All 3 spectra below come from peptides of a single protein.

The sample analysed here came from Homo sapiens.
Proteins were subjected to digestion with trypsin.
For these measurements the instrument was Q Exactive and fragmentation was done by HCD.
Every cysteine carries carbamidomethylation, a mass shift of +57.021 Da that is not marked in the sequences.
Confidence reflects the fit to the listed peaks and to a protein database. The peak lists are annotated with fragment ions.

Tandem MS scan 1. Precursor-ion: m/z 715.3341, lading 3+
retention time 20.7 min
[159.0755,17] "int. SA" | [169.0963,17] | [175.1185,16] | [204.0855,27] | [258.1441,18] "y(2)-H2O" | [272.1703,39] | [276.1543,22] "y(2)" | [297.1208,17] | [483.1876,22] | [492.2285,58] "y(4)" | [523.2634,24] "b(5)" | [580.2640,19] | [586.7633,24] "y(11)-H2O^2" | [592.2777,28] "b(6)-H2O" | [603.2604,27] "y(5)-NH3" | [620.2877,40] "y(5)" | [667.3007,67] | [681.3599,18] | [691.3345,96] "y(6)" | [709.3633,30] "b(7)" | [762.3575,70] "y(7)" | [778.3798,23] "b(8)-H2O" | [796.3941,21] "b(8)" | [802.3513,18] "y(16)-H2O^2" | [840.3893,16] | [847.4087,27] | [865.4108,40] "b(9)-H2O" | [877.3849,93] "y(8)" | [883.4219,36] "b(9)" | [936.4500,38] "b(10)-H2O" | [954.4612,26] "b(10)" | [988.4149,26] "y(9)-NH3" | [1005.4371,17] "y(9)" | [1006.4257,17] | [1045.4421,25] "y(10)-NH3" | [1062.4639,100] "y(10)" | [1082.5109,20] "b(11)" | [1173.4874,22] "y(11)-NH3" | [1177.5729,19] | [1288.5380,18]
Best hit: GNLHTSVSSAQGQDAAQSEEK
Conf.: 99%

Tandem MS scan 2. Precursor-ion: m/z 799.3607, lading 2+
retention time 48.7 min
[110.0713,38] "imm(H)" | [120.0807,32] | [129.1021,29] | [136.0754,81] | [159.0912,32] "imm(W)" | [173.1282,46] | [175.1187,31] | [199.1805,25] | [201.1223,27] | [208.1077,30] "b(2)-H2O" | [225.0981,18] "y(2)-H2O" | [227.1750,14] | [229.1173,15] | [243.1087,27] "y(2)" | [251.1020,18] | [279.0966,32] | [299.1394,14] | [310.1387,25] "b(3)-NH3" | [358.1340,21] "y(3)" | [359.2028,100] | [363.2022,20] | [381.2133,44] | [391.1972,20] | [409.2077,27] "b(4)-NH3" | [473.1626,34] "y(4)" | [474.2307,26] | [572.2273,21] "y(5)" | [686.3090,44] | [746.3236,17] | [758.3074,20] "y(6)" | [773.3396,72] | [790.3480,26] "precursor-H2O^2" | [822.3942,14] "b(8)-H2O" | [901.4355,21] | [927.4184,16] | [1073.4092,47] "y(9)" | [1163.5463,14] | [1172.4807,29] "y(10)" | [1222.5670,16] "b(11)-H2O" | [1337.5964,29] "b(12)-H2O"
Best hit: QPTVVGEEWVDDHS
Conf.: 99%

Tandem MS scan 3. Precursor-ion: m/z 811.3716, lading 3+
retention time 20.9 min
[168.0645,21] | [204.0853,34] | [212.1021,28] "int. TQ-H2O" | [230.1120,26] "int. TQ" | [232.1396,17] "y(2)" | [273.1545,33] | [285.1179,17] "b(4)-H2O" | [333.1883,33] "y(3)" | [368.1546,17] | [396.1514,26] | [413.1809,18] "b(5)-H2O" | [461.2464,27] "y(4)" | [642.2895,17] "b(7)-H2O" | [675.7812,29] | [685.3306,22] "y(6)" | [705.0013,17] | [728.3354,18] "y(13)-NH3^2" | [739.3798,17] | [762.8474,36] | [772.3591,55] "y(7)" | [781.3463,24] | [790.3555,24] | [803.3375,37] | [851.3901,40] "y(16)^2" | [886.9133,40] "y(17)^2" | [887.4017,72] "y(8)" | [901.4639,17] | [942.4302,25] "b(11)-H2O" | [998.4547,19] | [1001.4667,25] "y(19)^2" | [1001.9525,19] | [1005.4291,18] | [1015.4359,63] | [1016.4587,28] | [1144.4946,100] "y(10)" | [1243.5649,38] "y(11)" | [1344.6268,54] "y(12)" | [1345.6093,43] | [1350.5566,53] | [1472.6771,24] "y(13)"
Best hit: GSGTQTQAGATQTVEQDSSHQTGR
Conf.: 99%

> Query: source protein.
Cornulin (CRNN, Q9UBG3).

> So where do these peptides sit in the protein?
GSGTQTQAGATQTVEQDSSHQTGR (229-252), QPTVVGEEWVDDHS (434-447), GNLHTSVSSAQGQDAAQSEEK (458-478).

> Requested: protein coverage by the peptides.
Of 495 residues, they cover 59 (12%).